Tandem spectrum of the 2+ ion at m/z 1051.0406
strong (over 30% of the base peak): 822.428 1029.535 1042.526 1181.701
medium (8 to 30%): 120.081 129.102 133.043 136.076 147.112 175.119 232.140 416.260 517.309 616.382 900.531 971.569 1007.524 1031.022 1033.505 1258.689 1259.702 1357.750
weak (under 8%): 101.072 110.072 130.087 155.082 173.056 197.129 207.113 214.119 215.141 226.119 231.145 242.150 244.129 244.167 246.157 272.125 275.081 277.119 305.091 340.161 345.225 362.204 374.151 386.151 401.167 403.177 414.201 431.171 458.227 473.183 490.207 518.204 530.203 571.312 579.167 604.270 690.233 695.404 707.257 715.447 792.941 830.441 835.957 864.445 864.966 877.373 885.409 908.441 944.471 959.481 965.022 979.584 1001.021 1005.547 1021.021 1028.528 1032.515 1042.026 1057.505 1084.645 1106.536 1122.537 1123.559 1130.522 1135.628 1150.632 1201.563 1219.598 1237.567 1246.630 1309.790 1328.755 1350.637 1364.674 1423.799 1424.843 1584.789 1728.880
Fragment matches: 101.072 = imm Q; 133.043 = imm C(cam); 175.119 = y1; 214.119 = b2; 232.140 = y2; 242.150 = int IAG; 275.081 = int C[+57.0215]N; 305.091 = int C[+57.0215]GS; 345.225 = y3; 374.151 = b3; 403.177 = a4; 416.260 = y4; 431.171 = b4; 490.207 = a5; 517.309 = y5; 518.204 = b5; 616.382 = y6; 715.447 = y7; 835.957 = y16^2; 900.531 = y9; 944.471 = y18^2; 971.569 = y10; 1001.021 = y19^2; 1042.026 = prec-H2O^2; 1042.526 = prec-NH3^2; 1084.645 = y11; 1130.522 = b10; 1181.701 = y12; 1201.563 = b11; 1309.790 = y13; 1584.789 = b15
Assignment: [+43.0058]-GLC[+57.0215]GSC[+57.0215]NKPIAGQVVTALGR
Conf.: firm
Modifications: carbamylation on the N-terminus, carbamidomethylation on C3 and carbamidomethylation on C6; Mass error: +4.7 ppm; Backbone bonds with an ion: 17 of 19; Protein: Transforming growth factor beta-1-induced transcript 1 protein (TGFB1I1, O43294); Position in protein: 226-245; Taxon: Homo sapiens; Observed mass: 2100.067 Da; Stretches of unproven order: C6-N7, G12-Q13

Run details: Sample source (organism): Homo sapiens. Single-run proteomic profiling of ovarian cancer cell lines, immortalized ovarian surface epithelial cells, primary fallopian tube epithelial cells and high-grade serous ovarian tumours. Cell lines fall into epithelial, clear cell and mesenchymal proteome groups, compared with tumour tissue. Recorded for this sample: material: cell line; strain: KURAMOCHI. Proteins were digested with trypsin. Fragmentation | HCD.